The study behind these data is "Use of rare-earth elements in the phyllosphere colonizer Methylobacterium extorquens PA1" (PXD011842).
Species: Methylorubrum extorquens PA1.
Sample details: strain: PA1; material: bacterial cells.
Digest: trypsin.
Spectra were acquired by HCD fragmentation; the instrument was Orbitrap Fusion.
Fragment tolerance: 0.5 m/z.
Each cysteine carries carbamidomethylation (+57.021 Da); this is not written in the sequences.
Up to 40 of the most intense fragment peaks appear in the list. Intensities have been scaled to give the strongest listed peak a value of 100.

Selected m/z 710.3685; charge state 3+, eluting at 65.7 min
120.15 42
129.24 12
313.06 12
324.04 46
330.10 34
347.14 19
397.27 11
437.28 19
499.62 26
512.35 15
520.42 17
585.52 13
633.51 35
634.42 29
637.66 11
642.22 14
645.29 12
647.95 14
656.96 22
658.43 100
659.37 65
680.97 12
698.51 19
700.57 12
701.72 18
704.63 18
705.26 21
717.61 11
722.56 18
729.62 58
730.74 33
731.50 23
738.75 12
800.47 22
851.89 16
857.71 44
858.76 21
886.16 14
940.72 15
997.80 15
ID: ADHITISGFDGGTGAAPLTSIK
Confidence: 90%
Theoretical neutral mass: 2128.0800 Da | Matched intensity: 47% | Bonds covered: 7 of 21 | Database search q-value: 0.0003 | Residues the ladder does not order: A1-H3, T5-T13, P17-T19, S20-K22
Explained peaks: 120.15 -> immonium F, 324.04 -> b3+, 330.10 -> y6++ or y3-NH3+, 347.14 -> y3+, 437.28 -> b4+, 658.43 -> y6+, 704.63 -> precursor-H2O+++, 729.62 -> y7+, 730.74 -> y7+ isotope, 800.47 -> y8+, 857.71 -> y9+, 858.76 -> y9+ isotope